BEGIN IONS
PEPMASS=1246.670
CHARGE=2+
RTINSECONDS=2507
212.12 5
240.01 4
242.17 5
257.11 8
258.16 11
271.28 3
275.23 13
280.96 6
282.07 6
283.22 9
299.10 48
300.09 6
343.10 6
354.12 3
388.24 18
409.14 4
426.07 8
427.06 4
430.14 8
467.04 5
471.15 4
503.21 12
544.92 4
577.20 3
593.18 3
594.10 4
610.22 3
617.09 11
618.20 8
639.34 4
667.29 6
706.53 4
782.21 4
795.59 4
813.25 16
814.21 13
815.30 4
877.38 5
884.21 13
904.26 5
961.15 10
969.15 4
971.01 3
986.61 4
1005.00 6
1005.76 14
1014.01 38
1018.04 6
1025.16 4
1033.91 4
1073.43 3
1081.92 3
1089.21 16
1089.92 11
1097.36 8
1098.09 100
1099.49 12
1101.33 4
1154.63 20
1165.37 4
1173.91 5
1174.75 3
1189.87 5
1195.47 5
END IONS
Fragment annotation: 257.11 = y2-H2O+, 258.16 = y2-NH3+, 275.23 = y2+, 280.96 = b3-H2O+, 282.07 = b3-NH3+, 299.10 = b3+, 388.24 = y3+, 467.04 = b5+, 503.21 = y4+, 617.09 = y5+, 813.25 = y7+, 884.21 = y8+, 1014.01 = y18++, 1073.43 = b11-H2O+, 1097.36 = y20++
Best candidate: NALPAPNNVLSRPYTAPVNDLQK
Posterior probability: 0.50
Lower-ranked matches: NALPAPNNVLSRPYTAPVNDIQK 0.50
Measured neutral mass: 2491.325 Da

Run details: Organism: Bacillus subtilis subsp. subtilis NCIB 3610 = ATCC 6051 = DSM 10. Cell pellets lysed in 6 M guanidine HCl with heating, methanol precipitation, reduction/alkylation (TCEP/CAA) in urea, overnight trypsin digestion, Strata-X desalting; peptides analysed by nanoLC-MS/MS on Orbitrap instruments. Conditions of this sample: strain: NCIB 3610; material: pellicle biofilm cells; time: 28 h. Cleaved with trypsin. The method of fragmentation was HCD. MS2 resolution: low (0.5 m/z tolerance).